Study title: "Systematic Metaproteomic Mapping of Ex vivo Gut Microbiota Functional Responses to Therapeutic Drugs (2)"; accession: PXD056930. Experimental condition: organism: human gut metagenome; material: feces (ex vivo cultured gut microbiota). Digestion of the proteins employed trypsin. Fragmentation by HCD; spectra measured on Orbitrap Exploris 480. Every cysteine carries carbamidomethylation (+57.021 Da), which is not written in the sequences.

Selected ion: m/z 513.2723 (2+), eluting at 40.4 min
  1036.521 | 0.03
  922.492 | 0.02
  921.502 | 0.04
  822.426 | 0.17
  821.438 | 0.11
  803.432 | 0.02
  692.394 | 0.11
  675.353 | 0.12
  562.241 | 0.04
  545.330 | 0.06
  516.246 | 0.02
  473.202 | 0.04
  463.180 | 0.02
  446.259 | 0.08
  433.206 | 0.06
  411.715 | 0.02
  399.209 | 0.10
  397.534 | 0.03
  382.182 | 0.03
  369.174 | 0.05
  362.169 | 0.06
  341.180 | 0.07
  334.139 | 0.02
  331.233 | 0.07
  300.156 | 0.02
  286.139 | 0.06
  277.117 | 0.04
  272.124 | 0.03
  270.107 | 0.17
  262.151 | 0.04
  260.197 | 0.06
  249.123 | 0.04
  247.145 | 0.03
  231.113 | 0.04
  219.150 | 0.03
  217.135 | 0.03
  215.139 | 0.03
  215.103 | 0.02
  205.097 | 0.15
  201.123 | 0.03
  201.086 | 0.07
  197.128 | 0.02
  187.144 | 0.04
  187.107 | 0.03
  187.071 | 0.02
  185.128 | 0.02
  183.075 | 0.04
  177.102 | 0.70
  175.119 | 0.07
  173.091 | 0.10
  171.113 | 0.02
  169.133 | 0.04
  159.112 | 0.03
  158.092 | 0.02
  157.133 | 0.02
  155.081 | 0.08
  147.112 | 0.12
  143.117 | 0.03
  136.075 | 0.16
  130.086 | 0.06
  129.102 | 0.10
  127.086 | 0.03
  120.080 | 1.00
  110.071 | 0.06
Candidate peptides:
  GFEFVDAIK, probability 90%
Molecular formula: C49H72N10O14 | Calculated monoisotopic mass: 1024.5229 Da | Mass error: +6.9 ppm | Share of listed intensity explained: 61% | Bond coverage: 7 of 8 | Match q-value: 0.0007 | Observed mass: 1024.530 Da
Ion assignments: {"y1": 147.11, "y2": 260.20, "y3": 331.23, "y4": 446.26, "y5": 545.33, "y6": 692.39, "y7": 821.44, "b2": 205.10, "b3": 334.14, "y1-H2O": 129.10, "y1-NH3": 130.09, "y7-H2O": 803.43, "a2": 177.10, "AI-CO internal": 157.13, "AI internal": 185.13, "DA internal": 187.07, "VD-CO internal": 187.11, "VD internal": 215.10, "FV-CO internal": 219.15, "FV internal": 247.15, "FE-CO internal": 249.12, "FE internal": 277.12, "VDA internal": 286.14, "DAI internal": 300.16, "FVD internal": 362.17, "FVDA internal": 433.21, "imm. F": 120.08}
Further peaks fit a co-eluting peptide: EAFPGDVFYLHSR, 3+, precursor 513.25. Ions: y1 175.12, b2 201.09, y2 262.15, y3 399.21, y5 675.35, y6 822.43, y8 1036.52